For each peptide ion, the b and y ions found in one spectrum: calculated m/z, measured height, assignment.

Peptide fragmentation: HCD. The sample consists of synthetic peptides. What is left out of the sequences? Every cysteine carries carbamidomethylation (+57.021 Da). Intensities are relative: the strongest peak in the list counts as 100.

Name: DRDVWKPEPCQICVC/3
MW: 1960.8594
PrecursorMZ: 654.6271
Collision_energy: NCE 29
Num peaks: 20
179.048 100 y1
272.135 3 b2
278.117 30 y2
387.162 4 b3
400.706 1 b6(2+)
438.148 7 y3
486.231 7 b4
513.754 6 b8(2+)
551.232 1 y4
562.280 2 b9(2+)
642.296 9 b10(2+)
672.310 23 b5
706.325 22 b11(2+)
762.867 24 b12(2+)
788.359 1 y12(2+)
800.405 9 b6
842.882 21 b13(2+)
892.416 9 b14(2+)
1026.500 4 b8
1411.642 1 b11

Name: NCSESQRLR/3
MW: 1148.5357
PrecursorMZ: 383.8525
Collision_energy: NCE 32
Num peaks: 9
175.119 43 y1
222.656 4 y3(2+)
275.081 5 b2
286.685 8 y4(2+)
288.203 13 y2
330.201 92 y5(2+)
394.722 64 y6(2+)
438.238 100 y7(2+)
518.254 36 y8(2+)

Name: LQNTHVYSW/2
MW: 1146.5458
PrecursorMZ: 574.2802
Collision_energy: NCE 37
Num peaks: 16
205.097 100 y1
242.150 38 b2
292.129 81 y2
297.653 6 b5(2+)
347.188 2 b6(2+)
356.193 6 b3
455.193 2 y3
457.241 8 b4
594.299 50 b5
691.320 8 y5
693.368 34 b6
792.367 2 y6
856.431 8 b7
906.410 5 y7
943.463 4 b8
1034.469 3 y8

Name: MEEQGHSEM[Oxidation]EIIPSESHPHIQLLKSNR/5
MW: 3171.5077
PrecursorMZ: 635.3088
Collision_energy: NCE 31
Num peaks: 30
175.119 4 y1
261.090 17 b2
376.194 4 y3
390.133 1 b3
402.575 1 y10(3+)
448.262 1 y11(3+)
477.272 1 y12(3+)
504.289 5 y4
549.297 3 y14(3+)
554.833 1 y9(2+)
581.648 64 y15(3+)
602.716 9 b10(2+)
603.359 21 y10(2+)
617.373 3 y5
619.343 11 y16(3+)
659.258 1 b11(2+)
671.889 3 y11(2+)
715.405 8 y12(2+)
730.457 4 y6
772.340 4 b20(3+)
779.926 6 y13(2+)
823.442 14 y14(2+)
858.516 4 y7
871.968 100 y15(2+)
928.510 11 y16(2+)
971.600 3 y8
1075.382 1 b9
1204.425 5 b10
1205.711 12 y10
1317.509 2 b11

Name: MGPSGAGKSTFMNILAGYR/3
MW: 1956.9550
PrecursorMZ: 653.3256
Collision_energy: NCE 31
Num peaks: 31
175.119 9 y1
189.069 6 b2
286.122 5 b3
290.166 1 y5(2+)
373.154 2 b4
395.204 24 y3
430.175 2 b5
466.241 64 y4
501.213 4 b6
511.242 1 b11(2+)
579.325 100 y5
633.784 7 b13(2+)
686.329 2 b8
690.326 6 b14(2+)
692.409 24 y6
700.871 1 y12(2+)
729.382 12 y13(2+)
764.901 5 y14(2+)
793.411 16 y15(2+)
806.452 41 y7
836.927 30 y16(2+)
874.409 1 b10
885.454 11 y17(2+)
913.965 26 y18(2+)
937.492 19 y8
1021.477 8 b11
1084.561 11 y9
1152.518 4 b12
1185.609 6 y10
1266.561 7 b13
1272.641 14 y11

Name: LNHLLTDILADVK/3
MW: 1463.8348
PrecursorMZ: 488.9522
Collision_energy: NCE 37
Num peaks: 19
147.113 46 y1
228.134 2 b2
239.642 1 b4(2+)
246.181 100 y2
273.168 2 y5(2+)
346.708 1 b6(2+)
361.208 23 y3
365.193 96 b3
404.222 3 b7(2+)
432.245 63 y4
478.277 59 b4
545.329 75 y5
591.361 28 b5
658.413 15 y6
692.409 5 b6
773.440 10 y7
807.436 36 b7
874.488 4 y8
920.520 6 b8

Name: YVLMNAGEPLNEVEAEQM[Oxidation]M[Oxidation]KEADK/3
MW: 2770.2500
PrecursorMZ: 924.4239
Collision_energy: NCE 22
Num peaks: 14
263.139 100 b2
376.223 73 b3
507.264 15 b4
621.307 17 b5
692.344 21 b6
947.432 89 y16(2+)
1011.953 16 y17(2+)
1012.444 23 y8
1040.464 89 y18(2+)
1075.983 39 y19(2+)
1133.004 65 y20(2+)
1198.524 45 y21(2+)
1255.066 18 y22(2+)
1255.566 68 b22(2+)

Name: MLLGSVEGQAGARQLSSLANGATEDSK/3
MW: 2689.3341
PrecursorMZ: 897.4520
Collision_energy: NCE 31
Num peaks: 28
147.113 7 y1
234.145 39 y2
245.132 100 b2
349.172 17 y3
358.216 13 b3
415.237 5 b4
478.214 12 y4
502.269 4 b5
579.262 21 y5
650.299 7 y6
707.321 21 y7
730.380 2 b7
788.900 2 y15(2+)
821.364 19 y8
852.929 9 y17(2+)
888.448 13 y18(2+)
892.401 18 y9
952.477 4 y19(2+)
980.988 25 y20(2+)
1005.485 5 y10
1045.509 26 y21(2+)
1092.517 6 y11
1095.043 10 y22(2+)
1138.559 9 y23(2+)
1179.549 9 y12
1223.612 16 y25(2+)
1270.657 3 b13
1292.633 3 y13

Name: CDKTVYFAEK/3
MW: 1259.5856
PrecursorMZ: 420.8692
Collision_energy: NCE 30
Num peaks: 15
147.113 51 y1
247.634 2 y4(2+)
253.107 2 b4(2+)
276.065 12 b2
276.155 31 y2
329.166 7 y5(2+)
347.193 79 y3
404.160 15 b3
494.261 100 y4
505.208 37 b4
604.276 29 b5
657.324 49 y5
756.393 3 y6
767.339 10 b6
857.440 2 y7

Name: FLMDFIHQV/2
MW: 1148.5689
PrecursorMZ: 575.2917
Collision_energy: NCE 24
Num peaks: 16
246.145 2 y2
261.160 51 b2
383.204 13 y3
392.200 3 b3
445.215 5 y7(2+)
496.288 5 y4
501.758 2 y8(2+)
507.227 5 b4
516.752 2 b8(2+)
643.356 10 y5
654.296 3 b5
758.383 32 y6
767.380 1 b6
889.424 100 y7
904.439 2 b7
1002.508 10 y8